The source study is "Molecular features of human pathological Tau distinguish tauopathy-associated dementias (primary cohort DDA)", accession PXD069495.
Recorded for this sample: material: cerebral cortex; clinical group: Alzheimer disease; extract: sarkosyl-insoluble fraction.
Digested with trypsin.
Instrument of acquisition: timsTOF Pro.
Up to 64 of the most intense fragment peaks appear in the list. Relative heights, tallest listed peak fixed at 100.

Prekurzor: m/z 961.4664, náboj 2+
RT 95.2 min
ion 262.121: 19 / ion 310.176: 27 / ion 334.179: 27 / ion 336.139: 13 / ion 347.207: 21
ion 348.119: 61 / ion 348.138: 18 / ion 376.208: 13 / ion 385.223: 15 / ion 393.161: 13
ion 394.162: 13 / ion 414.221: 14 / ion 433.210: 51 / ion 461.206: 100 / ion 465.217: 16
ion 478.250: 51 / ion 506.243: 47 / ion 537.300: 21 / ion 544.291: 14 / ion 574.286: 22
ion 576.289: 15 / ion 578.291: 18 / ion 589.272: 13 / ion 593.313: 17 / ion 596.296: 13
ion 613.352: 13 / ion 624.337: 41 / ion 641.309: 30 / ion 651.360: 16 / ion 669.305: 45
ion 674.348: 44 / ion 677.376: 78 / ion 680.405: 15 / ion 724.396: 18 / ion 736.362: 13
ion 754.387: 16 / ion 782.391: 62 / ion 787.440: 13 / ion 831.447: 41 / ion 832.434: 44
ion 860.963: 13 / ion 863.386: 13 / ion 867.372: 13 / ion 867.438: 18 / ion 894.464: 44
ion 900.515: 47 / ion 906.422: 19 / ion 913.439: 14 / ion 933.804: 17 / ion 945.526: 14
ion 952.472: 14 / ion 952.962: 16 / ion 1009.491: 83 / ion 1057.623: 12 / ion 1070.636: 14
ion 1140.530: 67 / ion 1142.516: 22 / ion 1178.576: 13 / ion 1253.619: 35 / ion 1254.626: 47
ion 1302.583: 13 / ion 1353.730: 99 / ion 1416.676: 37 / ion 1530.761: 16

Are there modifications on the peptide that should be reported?
The answer is no.

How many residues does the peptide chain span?
17 residues.

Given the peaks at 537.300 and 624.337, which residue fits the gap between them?
The observed gap, 87.037, agrees with the residue mass of serine (S), 87.032.

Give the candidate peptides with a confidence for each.
MGFGLYLMDGNVSNIYK (prob. 99%)

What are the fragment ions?
y9 (1009.491) | y10 (1140.530) | b7 (782.391) | a5 (478.250) | y11 M+1 (1254.626) | b5 (506.243) | b6 (669.305) | y8 (894.464) | y5 (624.337) | y12 (1416.676) | y11 (1253.619) | a6 (641.309) | y2 (310.176) | y4 (537.300) | GFG internal (262.121) | y15^2+ (867.438) | precursor-NH3^2+ (952.962) | b8 (913.439) | precursor-H2O^2+ (952.472) | b3 (336.139) | b4 (393.161)

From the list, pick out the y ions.
y2, y4, y5, y8, y9, y10, y11, y12 and y15.

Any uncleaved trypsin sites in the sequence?
It has none.

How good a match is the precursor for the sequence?
That is an error of +3.6 ppm, since the calculated m/z is 961.4630.